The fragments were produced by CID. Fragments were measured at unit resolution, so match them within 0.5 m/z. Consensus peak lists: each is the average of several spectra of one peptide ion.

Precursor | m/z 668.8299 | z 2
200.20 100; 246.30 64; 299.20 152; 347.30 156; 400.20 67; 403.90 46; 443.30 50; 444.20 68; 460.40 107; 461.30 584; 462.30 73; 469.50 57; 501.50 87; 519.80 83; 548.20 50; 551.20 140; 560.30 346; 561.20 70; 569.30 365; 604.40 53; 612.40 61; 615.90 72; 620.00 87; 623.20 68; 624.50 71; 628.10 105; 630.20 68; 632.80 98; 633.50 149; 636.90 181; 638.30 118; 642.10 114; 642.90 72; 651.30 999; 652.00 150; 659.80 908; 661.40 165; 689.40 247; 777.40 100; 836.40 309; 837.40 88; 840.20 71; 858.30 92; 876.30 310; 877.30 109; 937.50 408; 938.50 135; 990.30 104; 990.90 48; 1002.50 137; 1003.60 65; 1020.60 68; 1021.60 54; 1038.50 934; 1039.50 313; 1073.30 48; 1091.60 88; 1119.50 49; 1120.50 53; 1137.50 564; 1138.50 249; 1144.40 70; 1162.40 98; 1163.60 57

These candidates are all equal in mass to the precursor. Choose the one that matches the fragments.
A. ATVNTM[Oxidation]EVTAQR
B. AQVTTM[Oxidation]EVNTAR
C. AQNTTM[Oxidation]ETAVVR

The answer is B.

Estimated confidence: 0.99
Fragment annotation: y2 246.30, y3 347.30, y4 461.30, y5 560.30, y6 689.40, y7 836.40, y8 937.50, y9 1038.50, y9^2 519.80, y10 1137.50, y10^2 569.30, y11^2 633.50, b2 200.20, b3 299.20, b4 400.20, b7 777.40, b8 876.30, b10 1091.60, y4-18 443.30, y4-17 444.20, y8-18^2 460.40, y9-18 1020.60, y10-18 1119.50, y10-17 1120.50, p-18^2 659.80, y4 13C 462.30, y5 13C 561.20, y7 13C 837.40, b8 13C 877.30, y8 13C 938.50, y9-18 13C 1021.60, y9 13C 1039.50, y10 13C 1138.50